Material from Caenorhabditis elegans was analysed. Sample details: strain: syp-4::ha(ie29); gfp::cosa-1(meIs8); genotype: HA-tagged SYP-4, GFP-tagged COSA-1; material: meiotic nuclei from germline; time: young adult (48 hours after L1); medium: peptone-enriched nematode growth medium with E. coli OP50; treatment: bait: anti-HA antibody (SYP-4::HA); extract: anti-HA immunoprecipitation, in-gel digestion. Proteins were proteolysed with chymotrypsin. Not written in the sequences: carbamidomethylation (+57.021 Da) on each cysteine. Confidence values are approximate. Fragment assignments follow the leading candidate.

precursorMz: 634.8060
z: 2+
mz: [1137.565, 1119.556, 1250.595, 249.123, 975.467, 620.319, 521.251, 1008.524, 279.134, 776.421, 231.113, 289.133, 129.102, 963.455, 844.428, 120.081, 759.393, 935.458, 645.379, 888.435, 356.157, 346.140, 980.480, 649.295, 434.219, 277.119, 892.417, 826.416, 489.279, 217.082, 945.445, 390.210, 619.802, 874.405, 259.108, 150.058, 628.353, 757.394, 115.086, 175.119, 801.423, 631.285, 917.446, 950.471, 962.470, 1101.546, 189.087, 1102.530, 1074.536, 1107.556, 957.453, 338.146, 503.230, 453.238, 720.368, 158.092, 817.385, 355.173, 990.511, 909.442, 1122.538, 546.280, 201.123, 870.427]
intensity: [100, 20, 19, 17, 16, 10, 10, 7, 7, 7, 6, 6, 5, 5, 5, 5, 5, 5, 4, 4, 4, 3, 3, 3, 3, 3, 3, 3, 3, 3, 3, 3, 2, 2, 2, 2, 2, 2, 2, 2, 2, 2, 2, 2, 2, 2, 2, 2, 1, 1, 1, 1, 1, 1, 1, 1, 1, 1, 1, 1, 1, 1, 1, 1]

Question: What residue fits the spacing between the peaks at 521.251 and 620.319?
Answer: The distance between the peaks is 99.068, which fits the residue mass of valine (V), 99.068.

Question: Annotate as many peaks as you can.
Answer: y1+ +M at 150.058 | y4+ +GAR at 434.219 | y5+ +S at 521.251 | y6+ +V at 620.319 | y7+ +R at 776.421 | y8++ +E at 453.238 | b2+ +EF at 277.119 | b5+ +SER at 649.295 | b8+ +VSG at 892.417 | b9+ +A at 963.455 | b10+ +R at 1119.556 | y2-NH3+ at 289.133 | y7-NH3+ at 759.393 | y8-NH3+ at 888.435 | y9-NH3+ at 975.467 | y10-NH3+ at 1122.538 | b2-H2O+ at 259.108 | b3-H2O+ at 346.140 | b5-H2O+ at 631.285 | b7-H2O+ at 817.385 | b8-H2O+ at 874.405 | b9-H2O+ at 945.445 | b10-H2O+ at 1101.546 | b10-NH3+ at 1102.530 | a2+ at 249.123 | a9+ at 935.458 | F immonium at 120.081

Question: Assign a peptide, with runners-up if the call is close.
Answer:
#1 EFSERVSGARM: 0.99

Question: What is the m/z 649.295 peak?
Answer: m/z: 649.295 | Ion: b5+ | Description: the first 5 residues (EFSER), charge 1+